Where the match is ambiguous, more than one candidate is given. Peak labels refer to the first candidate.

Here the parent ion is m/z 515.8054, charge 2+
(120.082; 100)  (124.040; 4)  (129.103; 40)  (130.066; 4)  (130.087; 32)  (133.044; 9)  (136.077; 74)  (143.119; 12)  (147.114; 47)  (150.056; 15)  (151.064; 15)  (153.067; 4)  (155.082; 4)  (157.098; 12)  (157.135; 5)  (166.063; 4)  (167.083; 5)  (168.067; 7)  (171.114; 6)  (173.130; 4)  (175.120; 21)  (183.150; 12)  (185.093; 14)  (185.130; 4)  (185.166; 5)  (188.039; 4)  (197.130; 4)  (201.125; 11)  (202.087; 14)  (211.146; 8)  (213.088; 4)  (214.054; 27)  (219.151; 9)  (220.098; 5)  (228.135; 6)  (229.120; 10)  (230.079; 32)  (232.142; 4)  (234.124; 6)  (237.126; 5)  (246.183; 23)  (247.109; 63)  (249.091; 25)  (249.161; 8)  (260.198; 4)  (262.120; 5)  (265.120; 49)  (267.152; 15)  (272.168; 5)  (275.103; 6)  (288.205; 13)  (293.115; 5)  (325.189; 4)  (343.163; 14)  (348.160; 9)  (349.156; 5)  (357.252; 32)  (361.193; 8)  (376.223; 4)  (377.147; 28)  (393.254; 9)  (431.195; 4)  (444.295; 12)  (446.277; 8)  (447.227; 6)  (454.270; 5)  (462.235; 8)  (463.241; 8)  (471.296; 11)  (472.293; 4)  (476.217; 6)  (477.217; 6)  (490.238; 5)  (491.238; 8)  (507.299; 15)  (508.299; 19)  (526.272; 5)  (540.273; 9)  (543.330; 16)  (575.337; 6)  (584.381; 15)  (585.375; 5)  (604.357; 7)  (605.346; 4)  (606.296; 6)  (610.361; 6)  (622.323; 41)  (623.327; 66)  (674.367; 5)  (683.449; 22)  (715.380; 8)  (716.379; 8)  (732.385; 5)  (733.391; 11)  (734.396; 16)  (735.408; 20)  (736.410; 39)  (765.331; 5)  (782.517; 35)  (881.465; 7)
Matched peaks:
m/z 147.114: y1 +K
m/z 260.198: y2 +L
m/z 357.252: y3 +P
m/z 471.296: y4 +N
m/z 584.381: y5 +L
m/z 683.449: y6 +V
m/z 782.517: y7 +V
m/z 249.091: b2 +TM(ox)
m/z 348.160: b3 +V
m/z 447.227: b4 +V
m/z 129.103: y1-H2O
m/z 130.087: y1-NH3
m/z 454.270: y4-NH3
m/z 185.093: b2-CH4SO
m/z 610.361: b6-CH4SO
Suggested sequence: TM(ox)VVLNPLK
Confidence: almost certain
Mods: oxidation on M2; Molecular formula: C46H83N11O13S; Calculated mass: 1029.5893 Da; Matched intensity: 21%; Bonds covered: 7 of 8; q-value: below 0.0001; Neutral mass: 1029.596 Da; Residues whose order the peaks leave open: T1-M2

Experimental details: Sample from Arabidopsis thaliana. Sample conditions: strain: Col-0; genotype: wild type; material: seedlings (cotyledons); treatment: lincomycin; time: 6 days after sowing; extract: soluble protein fraction. The digesting enzyme was trypsin. MS used: Q Exactive.